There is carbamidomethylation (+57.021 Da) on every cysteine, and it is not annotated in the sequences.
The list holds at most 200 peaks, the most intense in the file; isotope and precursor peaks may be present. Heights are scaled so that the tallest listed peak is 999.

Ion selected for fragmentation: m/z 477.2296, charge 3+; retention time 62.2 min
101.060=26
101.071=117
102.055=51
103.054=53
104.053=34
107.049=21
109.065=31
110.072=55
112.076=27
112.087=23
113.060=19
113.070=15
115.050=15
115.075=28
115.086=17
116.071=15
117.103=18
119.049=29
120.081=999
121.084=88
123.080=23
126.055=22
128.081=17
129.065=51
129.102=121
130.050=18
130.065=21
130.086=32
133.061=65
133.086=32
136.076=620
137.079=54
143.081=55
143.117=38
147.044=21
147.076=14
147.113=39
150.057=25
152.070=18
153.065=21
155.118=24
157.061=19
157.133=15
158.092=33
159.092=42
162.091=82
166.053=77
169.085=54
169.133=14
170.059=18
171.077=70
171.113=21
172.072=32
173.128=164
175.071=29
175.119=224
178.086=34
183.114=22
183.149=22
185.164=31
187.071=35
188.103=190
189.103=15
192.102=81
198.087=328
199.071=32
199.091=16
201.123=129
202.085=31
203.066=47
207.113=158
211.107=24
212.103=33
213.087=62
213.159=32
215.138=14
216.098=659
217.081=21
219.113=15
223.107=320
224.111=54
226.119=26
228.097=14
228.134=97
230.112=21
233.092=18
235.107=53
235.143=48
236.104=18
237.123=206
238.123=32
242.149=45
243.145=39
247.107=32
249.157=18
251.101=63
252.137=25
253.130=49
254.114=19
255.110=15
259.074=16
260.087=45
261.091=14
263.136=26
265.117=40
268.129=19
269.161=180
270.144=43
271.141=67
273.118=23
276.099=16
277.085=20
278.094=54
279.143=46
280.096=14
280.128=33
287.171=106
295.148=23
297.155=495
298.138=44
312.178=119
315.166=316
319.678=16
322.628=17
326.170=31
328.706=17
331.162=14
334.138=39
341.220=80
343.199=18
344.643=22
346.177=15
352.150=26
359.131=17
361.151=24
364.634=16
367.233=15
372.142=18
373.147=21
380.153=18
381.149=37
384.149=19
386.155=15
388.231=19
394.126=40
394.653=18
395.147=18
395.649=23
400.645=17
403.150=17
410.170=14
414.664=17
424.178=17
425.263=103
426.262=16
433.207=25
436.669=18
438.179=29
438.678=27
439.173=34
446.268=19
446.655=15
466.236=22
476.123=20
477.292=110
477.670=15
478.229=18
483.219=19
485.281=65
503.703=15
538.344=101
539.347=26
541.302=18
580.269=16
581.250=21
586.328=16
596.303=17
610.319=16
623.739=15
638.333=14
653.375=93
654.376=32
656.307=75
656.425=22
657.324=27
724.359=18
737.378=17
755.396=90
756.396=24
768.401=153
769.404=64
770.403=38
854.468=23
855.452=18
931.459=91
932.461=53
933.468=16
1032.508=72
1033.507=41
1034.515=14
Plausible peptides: {"FSYTYDDLIHR": "99%"}
Mods: none | Theoretical neutral mass: 1428.6674 Da | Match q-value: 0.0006 | Precursor neutral mass: 1428.667 Da | Stretches of unproven order: F1-S2
Peak identities:
175.119 → y1
312.178 → y2
425.263 → y3
538.344 → y4
653.375 → y5
768.401 → y6
931.459 → y7
466.236 → y7++
1032.508 → y8
235.107 → b2
158.092 → y1-NH3
295.148 → y2-NH3
380.153 → b3-H2O
207.113 → a2
334.138 → int. SYT-H2O
352.150 → int. SYT
394.126 → int. YDD
110.072 → imm(H)
112.087 → imm(R-NH3)
120.081 → imm(F)
136.076 → imm(Y)
121.084 → imm(F) isotope
137.079 → imm(Y) isotope
539.347 → y4 isotope
654.376 → y5 isotope
769.404 → y6 isotope
770.403 → y6 2nd isotope
932.461 → y7 isotope
933.468 → y7 2nd isotope
1033.507 → y8 isotope
1034.515 → y8 2nd isotope

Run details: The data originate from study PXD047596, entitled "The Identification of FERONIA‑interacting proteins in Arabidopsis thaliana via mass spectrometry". Organism: Arabidopsis thaliana. For digestion, trypsin was used. Tandem mass spectra were obtained on Q Exactive HF-X by means of HCD fragmentation.